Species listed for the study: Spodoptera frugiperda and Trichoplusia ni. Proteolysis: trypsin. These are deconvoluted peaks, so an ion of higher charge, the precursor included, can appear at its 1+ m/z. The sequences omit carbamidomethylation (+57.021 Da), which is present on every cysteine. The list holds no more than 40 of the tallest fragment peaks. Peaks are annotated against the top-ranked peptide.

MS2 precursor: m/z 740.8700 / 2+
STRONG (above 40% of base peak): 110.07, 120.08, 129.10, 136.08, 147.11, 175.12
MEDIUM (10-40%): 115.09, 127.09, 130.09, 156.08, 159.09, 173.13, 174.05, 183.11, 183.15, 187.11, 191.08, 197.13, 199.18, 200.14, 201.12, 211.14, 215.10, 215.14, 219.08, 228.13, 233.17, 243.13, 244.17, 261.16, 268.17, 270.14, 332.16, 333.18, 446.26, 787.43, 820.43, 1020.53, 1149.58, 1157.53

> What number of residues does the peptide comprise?
Length: 13 residues.

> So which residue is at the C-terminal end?
K (lysine).

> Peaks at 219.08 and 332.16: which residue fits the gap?
gap=113.08; residue=leucine or isoleucine (L/I); residue mass=113.08

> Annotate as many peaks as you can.
y1+ (147.11); y3+ (333.18); y4+ (446.26); y7+ (820.43); y9+ (1020.53); y10+ (1149.58); b2+ (219.08); b3+ (332.16); y1-H2O+ (129.10); y1-NH3+ (130.09); b3-CH4SO+ (268.17); a2+ (191.08)

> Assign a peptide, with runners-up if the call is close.
M(ox)ALESICTLLGEK (99%)

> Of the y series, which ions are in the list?
y1, y3, y4, y7, y9 and y10.

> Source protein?
Dynein heavy chain, cytoplasmic (SFRICE_005411, A0A2H1WK37, Spodoptera frugiperda), residues 853 to 865; it is shared, with other genes numbering 2.

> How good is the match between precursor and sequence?
The theoretical m/z is 740.8729, which gives an error of -4.0 ppm.

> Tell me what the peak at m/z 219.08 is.
The peak at m/z 219.08 is assigned to b2+, which represents the first 2 residues (MA), charge 1+.